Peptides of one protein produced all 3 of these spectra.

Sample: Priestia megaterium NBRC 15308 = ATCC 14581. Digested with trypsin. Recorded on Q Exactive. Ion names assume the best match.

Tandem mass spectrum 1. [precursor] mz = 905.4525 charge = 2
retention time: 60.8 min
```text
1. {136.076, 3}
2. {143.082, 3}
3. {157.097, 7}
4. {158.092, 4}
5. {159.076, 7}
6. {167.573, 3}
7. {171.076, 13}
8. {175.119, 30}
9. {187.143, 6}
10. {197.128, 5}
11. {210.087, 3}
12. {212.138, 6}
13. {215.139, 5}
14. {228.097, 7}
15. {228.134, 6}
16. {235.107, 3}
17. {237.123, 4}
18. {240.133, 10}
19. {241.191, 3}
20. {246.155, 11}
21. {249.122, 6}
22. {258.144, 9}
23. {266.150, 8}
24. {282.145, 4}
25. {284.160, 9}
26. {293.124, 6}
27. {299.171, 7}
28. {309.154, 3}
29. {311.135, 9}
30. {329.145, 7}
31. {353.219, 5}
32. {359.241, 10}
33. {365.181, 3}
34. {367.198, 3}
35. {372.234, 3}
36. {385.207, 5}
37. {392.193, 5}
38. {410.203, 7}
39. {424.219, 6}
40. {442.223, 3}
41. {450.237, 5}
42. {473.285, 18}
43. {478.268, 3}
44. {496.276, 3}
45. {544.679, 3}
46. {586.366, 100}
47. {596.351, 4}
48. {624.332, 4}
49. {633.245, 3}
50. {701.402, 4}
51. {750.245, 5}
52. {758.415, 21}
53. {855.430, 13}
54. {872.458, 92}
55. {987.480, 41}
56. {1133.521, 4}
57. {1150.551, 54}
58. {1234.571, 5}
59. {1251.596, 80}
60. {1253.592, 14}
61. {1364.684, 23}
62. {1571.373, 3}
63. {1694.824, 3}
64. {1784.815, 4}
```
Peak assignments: 175.119 y1+ | 246.155 y2+ | 359.241 y3+ | 473.285 y4+ | 586.366 y5+ | 701.402 y6+ | 758.415 y7+ | 872.458 y8+ | 987.480 y9+ | 1150.551 y10+ | 1251.596 y11+ | 1364.684 y12+ | 157.097 b2+ | 258.144 b3+ | 158.092 y1-NH3+ | 855.430 y8-NH3+ | 1133.521 y10-NH3+ | 1234.571 y11-NH3+ | 240.133 b3-H2O+ | 159.076 internal GT | 187.143 internal TL-CO | 197.128 internal TL-H2O | 215.139 internal TL | 228.134 internal IN | 299.171 internal NLA | 136.076 Imm-Y
First choice: VGTSTLTYDNGDINLAR
Certainty: 0.99
Not ruled out: none in contention

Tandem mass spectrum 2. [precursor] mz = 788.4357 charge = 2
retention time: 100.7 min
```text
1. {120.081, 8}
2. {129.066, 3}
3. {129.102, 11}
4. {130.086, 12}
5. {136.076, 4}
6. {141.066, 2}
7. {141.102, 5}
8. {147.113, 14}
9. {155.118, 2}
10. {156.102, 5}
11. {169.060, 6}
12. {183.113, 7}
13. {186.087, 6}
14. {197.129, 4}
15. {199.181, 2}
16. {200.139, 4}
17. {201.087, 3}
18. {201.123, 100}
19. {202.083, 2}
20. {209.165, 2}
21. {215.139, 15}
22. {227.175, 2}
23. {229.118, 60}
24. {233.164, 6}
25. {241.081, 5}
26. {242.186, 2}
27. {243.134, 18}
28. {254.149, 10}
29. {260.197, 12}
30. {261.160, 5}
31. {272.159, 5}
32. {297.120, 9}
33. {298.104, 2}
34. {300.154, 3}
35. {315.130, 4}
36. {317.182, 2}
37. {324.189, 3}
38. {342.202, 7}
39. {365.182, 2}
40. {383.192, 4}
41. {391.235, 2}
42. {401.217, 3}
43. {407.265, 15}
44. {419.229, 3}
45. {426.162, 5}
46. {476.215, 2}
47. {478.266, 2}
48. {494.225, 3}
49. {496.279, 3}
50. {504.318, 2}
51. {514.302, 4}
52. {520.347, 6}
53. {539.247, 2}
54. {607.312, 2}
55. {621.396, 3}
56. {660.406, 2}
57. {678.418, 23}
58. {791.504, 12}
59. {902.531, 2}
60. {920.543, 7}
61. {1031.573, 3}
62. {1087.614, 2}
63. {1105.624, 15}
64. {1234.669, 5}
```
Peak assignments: 147.113 y1+ | 260.197 y2+ | 407.265 y3+ | 520.347 y4+ | 621.396 y5+ | 678.418 y6+ | 791.504 y7+ | 920.543 y8+ | 1105.624 y10+ | 1234.669 y11+ | 229.118 b2+ | 342.202 b3+ | 129.102 y1-H2O+ | 130.086 y1-NH3+ | 242.186 y2-H2O+ | 660.406 y6-H2O+ | 902.531 y8-H2O+ | 1031.573 y9-NH3+ | 1087.614 y10-H2O+ | 324.189 b3-H2O+ | 201.123 a2+ | 186.087 internal GQ | 197.129 internal TL-H2O | 199.181 internal II-CO | 215.139 internal TL | 227.175 internal II | 233.164 internal LF-CO | 243.134 internal IE | 254.149 internal IGT-H2O | 261.160 internal LF | 272.159 internal IGT | 297.120 internal EGQ-H2O | 300.154 internal IEG | 315.130 internal EGQ | 419.229 internal GTLF | 120.081 Imm-F
First choice: DIIEGQEIGTLFLK
Certainty: 0.99
Not ruled out: none in contention

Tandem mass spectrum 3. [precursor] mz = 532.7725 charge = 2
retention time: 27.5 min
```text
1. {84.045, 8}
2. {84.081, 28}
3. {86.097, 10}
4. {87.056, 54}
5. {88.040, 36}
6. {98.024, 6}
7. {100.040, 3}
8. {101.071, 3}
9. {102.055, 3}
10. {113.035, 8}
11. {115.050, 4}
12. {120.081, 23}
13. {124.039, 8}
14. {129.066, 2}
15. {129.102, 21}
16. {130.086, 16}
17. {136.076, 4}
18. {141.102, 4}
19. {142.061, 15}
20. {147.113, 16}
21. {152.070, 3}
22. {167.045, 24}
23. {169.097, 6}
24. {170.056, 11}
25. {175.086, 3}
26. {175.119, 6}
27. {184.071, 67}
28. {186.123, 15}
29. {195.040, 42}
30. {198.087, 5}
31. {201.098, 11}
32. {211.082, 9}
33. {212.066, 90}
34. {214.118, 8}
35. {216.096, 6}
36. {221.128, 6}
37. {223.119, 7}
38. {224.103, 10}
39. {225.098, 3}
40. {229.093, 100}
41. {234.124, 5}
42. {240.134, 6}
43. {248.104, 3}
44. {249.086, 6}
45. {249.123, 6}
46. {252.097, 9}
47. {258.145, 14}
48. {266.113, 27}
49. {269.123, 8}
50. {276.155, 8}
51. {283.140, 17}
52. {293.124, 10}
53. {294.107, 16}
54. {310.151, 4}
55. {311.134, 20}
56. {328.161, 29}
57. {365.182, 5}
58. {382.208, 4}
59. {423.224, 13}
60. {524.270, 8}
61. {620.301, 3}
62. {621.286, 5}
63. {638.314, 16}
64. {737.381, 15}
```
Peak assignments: 147.113 y1+ | 276.155 y2+ | 423.224 y3+ | 524.270 y4+ | 638.314 y5+ | 737.381 y6+ | 229.093 b2+ | 328.161 b3+ | 129.102 y1-H2O+ | 130.086 y1-NH3+ | 258.145 y2-H2O+ | 620.301 y5-H2O+ | 621.286 y5-NH3+ | 211.082 b2-H2O+ | 212.066 b2-NH3+ | 310.151 b3-H2O+ | 311.134 b3-NH3+ | 87.056 a1+ | 201.098 a2+ | 186.123 internal NV-CO | 198.087 internal NT-H2O | 214.118 internal NV | 216.096 internal NT | 221.128 internal TF-CO | 249.123 internal TF | 84.045 Imm-E-H2O | 84.081 Imm-K-NH3 | 102.055 Imm-E | 120.081 Imm-F
First choice: NNVVNTFEK
Certainty: 0.99
Not ruled out: none in contention

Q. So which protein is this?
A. Glutamate 5-kinase (proB, A0A0B6AR31).

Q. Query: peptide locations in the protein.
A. VGTSTLTYDNGDINLAR (17-33), NNVVNTFEK (121-129), DIIEGQEIGTLFLK (254-267).

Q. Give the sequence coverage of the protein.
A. 15%, that is 40 of 274 residues.